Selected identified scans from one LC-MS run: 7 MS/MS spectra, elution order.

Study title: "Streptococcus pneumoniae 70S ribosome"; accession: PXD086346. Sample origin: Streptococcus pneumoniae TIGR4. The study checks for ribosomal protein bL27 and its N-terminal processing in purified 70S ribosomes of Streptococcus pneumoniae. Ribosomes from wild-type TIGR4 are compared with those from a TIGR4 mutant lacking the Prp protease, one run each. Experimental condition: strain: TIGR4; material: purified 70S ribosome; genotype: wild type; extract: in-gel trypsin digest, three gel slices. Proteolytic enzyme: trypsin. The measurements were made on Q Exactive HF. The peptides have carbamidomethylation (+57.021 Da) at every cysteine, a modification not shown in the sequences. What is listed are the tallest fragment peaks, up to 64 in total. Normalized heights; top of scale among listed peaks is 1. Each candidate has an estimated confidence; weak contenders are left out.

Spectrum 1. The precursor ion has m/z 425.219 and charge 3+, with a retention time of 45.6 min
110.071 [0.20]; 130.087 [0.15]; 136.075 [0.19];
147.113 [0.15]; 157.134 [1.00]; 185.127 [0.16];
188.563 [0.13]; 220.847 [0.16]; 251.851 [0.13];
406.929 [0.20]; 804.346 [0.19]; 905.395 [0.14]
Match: AIIATEDEHFK - 90%
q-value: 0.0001
From protein: Penicillin-binding protein 1B (pbp1B, A0A0H2URX1)
Residues whose order the peaks leave open: A1-I2, I3-A4, E6-F10
Peak labels: 157.134 is a2; 110.071 is H immonium; 804.346 is y6; 185.127 is b2; 130.087 is y1-NH3; 147.113 is y1; 905.395 is y7

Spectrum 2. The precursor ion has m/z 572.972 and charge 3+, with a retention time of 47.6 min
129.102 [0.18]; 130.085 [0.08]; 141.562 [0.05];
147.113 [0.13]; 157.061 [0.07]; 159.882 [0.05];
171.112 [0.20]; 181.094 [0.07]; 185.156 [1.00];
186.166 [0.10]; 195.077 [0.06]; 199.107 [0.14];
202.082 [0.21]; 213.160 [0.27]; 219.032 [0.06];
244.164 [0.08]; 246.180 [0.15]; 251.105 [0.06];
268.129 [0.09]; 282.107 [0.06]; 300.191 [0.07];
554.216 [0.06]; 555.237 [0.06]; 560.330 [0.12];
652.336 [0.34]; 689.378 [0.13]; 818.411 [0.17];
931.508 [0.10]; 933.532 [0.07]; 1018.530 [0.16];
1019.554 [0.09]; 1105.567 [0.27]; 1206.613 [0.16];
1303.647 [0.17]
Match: VISNPTSSLEEGKEVK - 99%
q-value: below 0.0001
From protein: Uncharacterized protein (SP_0785, A0A0H2UPI5)
Residues whose order the peaks leave open: V1-I2, G12-E14
Peak labels: 652.336 is y12²⁺; 213.160 is b2; 1105.567 is y10; 202.082 is int. SN; 171.112 is int. PT-CO; 129.102 is y1-H2O; 818.411 is y7; 1303.647 is y12; 1206.613 is y11; 1018.530 is y9; 246.180 is y2; 199.107 is int. PT; 147.113 is y1; 689.378 is y6; 560.330 is y5; 931.508 is y8; 130.085 is y1-NH3; 181.094 is int. PT-H2O; 300.191 is b3

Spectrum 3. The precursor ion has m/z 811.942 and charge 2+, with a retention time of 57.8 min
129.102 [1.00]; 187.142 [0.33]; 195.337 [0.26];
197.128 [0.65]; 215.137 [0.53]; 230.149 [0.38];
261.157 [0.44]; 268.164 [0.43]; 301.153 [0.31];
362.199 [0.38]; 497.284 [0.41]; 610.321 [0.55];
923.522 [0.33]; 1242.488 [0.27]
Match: LTAQTGQITVTFTKN - 90%
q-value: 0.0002
From protein: Cytoskeleton protein RodZ (rodZ, Q8DMX7)
Residues whose order the peaks leave open: L1-T2, A3-Q7, I8-V10, T11-F12, K14-N15
Peak labels: 197.128 is b2-H2O; 610.321 is y5; 215.137 is b2; 261.157 is y2; 268.164 is b3-H2O; 230.149 is int. TK; 362.199 is y3; 187.142 is a2; 923.522 is y8; 301.153 is int. TAQ

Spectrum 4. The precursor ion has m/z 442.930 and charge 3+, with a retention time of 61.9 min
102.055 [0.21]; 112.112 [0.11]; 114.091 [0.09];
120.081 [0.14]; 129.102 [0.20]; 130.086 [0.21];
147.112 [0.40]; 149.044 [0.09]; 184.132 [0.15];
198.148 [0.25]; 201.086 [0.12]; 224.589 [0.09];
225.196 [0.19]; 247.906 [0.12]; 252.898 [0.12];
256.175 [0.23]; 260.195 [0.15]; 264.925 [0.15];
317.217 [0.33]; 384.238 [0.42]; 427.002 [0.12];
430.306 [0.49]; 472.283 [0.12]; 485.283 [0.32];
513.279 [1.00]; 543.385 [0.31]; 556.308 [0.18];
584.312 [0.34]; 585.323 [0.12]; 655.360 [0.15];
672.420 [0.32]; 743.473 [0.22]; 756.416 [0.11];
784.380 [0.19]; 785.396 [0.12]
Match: RVQEAAEILGLK - 99%
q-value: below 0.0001
From protein: Sugar ABC transporter, ATP-binding protein (msmK, A0A0H2UQW6)
Residues whose order the peaks leave open: R1-V2
Peak labels: 513.279 is b4; 430.306 is y4; 384.238 is b3; 147.112 is y1; 584.312 is b5; 317.217 is y3; 672.420 is y6; 485.283 is a4; 543.385 is y5; 256.175 is b2; 743.473 is y7; 102.055 is E immonium; 130.086 is y1-NH3; 129.102 is y1-H2O; 784.380 is b7; 260.195 is y2; 655.360 is b6; 120.081 is b2-NH3²⁺; 472.283 is y9²⁺; 201.086 is int. EA

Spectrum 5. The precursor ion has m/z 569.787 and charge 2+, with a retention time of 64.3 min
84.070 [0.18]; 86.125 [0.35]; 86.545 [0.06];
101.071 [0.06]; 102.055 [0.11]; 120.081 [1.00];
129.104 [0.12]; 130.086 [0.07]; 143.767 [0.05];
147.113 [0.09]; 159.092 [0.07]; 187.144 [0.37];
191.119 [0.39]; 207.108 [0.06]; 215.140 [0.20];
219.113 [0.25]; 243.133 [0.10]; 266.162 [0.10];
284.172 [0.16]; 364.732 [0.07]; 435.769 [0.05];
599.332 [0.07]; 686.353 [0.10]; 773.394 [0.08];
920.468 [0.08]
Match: FAFSSIMAHK - 99%
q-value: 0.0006
From protein: ABC transporter, permease protein (SP_0787, A0A0H2UPB4)
Residues whose order the peaks leave open: F1-A2, I6-A8
Peak labels: 120.081 is F immonium; 191.119 is a2; 219.113 is b2; 284.172 is y2; 129.104 is y1-H2O; 266.162 is y2-H2O; 147.113 is y1; 773.394 is y7; 920.468 is y8; 599.332 is y5; 130.086 is y1-NH3

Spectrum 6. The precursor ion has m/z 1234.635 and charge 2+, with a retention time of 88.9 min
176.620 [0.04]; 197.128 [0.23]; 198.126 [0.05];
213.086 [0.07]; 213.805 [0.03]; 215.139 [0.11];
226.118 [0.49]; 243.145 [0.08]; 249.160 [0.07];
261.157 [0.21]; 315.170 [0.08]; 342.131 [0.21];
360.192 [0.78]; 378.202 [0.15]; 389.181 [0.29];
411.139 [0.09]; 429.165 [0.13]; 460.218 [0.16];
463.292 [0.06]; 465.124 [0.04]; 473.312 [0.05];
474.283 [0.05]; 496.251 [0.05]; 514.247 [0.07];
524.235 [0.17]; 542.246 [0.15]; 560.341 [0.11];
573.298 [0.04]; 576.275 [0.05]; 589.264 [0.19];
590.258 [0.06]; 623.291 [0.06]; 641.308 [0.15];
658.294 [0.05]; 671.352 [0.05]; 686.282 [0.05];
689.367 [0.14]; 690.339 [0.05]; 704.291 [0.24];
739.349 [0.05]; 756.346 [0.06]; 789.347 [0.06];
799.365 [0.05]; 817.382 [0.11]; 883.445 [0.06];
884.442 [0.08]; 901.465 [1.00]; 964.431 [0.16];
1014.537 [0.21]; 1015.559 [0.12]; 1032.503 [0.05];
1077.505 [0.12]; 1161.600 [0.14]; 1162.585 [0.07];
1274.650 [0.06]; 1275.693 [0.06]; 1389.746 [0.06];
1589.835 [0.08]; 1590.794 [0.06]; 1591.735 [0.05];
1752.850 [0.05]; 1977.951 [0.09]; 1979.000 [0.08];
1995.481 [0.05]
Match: ITYLPQYAEDLFIPDESIVNK - 99%
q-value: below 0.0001
From protein: Capsular polysaccharide biosynthesis protein Cps4F (cps4F, A0A0H2UNL7)
Residues whose order the peaks leave open: I1-T2, P5-Q6, A8-E9, D10-L11, P14-E16, I18-V19, N20-K21
Peak labels: 901.465 is y8; 360.192 is b3-H2O; 226.118 is int. PQ; 389.181 is int. PQY; 704.291 is int. PQYAED; 197.128 is b2-H2O; 342.131 is int. PDE; 1014.537 is y9; 261.157 is y2; 589.264 is int. PQYAE; 460.218 is int. PQYA; 542.246 is int. PDESI; 378.202 is b3; 1161.600 is y10; 429.165 is int. PDES; 560.341 is y5; 215.139 is b2; 1977.951 is y17; 884.442 is y8-NH3; 243.145 is y2-H2O; 1589.835 is y14; 213.086 is int. PD; 883.445 is y8-H2O; 1389.746 is y12; 1752.850 is y15; 473.312 is y4

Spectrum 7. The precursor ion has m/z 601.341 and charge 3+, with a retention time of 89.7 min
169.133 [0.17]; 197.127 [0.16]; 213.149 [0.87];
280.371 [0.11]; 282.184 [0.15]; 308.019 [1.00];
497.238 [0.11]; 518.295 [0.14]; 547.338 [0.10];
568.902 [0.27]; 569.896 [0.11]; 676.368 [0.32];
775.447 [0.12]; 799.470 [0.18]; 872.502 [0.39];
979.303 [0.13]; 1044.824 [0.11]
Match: KFEIPLAMPVIMSGIR - 90%
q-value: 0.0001
From protein: Choline transporter (proWX, A0A0H2URM9)
Residues whose order the peaks leave open: K1-I4, P5-A7, V10-R16
Peak labels: 872.502 is y8; 799.470 is b7; 518.295 is b4; 775.447 is y7